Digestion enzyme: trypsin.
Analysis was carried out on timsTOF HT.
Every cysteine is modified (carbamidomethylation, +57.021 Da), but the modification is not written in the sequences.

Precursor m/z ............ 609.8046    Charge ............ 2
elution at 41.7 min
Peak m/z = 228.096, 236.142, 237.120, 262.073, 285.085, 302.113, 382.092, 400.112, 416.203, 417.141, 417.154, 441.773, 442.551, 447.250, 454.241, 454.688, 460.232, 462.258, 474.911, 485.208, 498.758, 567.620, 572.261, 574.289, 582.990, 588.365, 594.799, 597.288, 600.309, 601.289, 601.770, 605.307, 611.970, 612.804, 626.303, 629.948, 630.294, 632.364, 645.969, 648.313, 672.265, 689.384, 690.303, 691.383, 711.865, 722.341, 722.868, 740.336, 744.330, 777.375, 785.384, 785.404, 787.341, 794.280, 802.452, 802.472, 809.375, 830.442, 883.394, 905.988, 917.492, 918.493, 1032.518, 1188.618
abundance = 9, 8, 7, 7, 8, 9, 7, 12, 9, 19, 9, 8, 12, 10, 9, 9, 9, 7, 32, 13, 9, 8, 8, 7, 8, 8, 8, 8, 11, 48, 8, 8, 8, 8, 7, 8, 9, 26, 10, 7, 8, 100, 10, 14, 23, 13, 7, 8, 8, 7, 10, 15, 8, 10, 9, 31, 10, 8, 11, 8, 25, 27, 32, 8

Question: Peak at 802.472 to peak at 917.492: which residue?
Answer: The residue matching the gap of 115.020 is aspartate (D), residue mass 115.027.

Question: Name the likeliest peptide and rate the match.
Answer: WDDIGGLESVK
Assignment confidence: 99%
Lower-ranked matches: none

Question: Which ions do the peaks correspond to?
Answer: b2 at 302.113, b3 at 417.141, y4 at 462.258, parent-NH3^2 at 601.289, y6 at 632.364, y7 at 689.384, y8 at 802.472, y9 at 917.492, y9 13C at 918.493, y10 at 1032.518

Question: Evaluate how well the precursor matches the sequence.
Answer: The computed m/z is 609.8037; the error is therefore +1.5 ppm.

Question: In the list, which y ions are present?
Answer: y4, y6, y7, y8, y9 and y10.

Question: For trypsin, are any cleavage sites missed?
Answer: Missed cleavages: none.

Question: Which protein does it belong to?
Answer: VCP-like ATPase (NEF87_005018, A0ABY6HYW3), residues 481 to 491.